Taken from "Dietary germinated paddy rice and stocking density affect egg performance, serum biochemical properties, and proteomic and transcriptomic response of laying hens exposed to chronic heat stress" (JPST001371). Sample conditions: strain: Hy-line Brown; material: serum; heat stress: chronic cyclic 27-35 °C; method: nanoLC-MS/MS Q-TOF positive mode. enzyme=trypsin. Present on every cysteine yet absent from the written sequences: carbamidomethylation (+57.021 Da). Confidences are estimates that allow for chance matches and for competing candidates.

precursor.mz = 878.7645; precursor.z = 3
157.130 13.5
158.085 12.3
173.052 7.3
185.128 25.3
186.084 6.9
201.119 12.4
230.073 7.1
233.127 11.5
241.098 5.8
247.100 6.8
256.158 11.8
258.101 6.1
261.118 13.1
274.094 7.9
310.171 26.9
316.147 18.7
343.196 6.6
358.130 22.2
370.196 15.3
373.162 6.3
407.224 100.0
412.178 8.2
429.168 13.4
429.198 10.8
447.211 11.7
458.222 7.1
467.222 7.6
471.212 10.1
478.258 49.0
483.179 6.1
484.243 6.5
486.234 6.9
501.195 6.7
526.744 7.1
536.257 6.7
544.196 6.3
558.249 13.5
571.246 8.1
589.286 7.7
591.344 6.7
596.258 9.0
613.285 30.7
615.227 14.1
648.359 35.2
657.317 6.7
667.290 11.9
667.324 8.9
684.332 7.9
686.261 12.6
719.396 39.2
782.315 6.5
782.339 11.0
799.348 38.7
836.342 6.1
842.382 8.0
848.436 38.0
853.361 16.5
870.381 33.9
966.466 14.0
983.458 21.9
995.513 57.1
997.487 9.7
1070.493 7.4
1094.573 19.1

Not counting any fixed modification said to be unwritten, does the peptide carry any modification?
No, none to report.

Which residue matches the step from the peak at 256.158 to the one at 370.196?
The step is 114.038; asparagine (N) has residue mass 114.043 and matches it.

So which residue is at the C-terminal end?
K = lysine.

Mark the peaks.
m/z 310.171: y(2) +YK
m/z 407.224: y(3) +P
m/z 478.258: y(4) +A
m/z 591.344: y(5) +L
m/z 648.359: y(6) +G
m/z 719.396: y(7) +A
m/z 848.436: y(8) +E
m/z 995.513: y(9) +F
m/z 1094.573: y(10) +V
m/z 185.128: b(2) +AI
m/z 256.158: b(3) +A
m/z 370.196: b(4) +N
m/z 484.243: b(5) +N
m/z 613.285: b(6) +E
m/z 799.348: b(8) +AD
m/z 870.381: b(9) +A
m/z 983.458: b(10) +I
m/z 1070.493: b(11) +S
m/z 467.222: b(5)-NH3
m/z 596.258: b(6)-NH3
m/z 667.290: b(7)-NH3
m/z 782.315: b(8)-NH3
m/z 853.361: b(9)-NH3
m/z 157.130: a(2)
m/z 842.382: a(9)
m/z 173.052: int DG
m/z 186.084: int AN
m/z 201.119: int IS
m/z 230.073: int DGG
m/z 233.127: int PY-CO
m/z 258.101: int ADA
m/z 261.118: int PY
m/z 316.147: int SLD
m/z 358.130: int NNE
m/z 373.162: int SLDG
m/z 429.168: int ANNE
m/z 447.211: int VFEA

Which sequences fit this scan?
* AIANNEADAISLDGGQVFEAGLAPYK, probability 0.99

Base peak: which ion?
The m/z 407.224 peak is y(3), meaning the last 3 residues (PYK), charge 1+.

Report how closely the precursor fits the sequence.
The theoretical value, m/z 878.7730, yields a relative error of -9.7 ppm.

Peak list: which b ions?
b2, b3, b4, b5, b6, b8, b9, b10 and b11.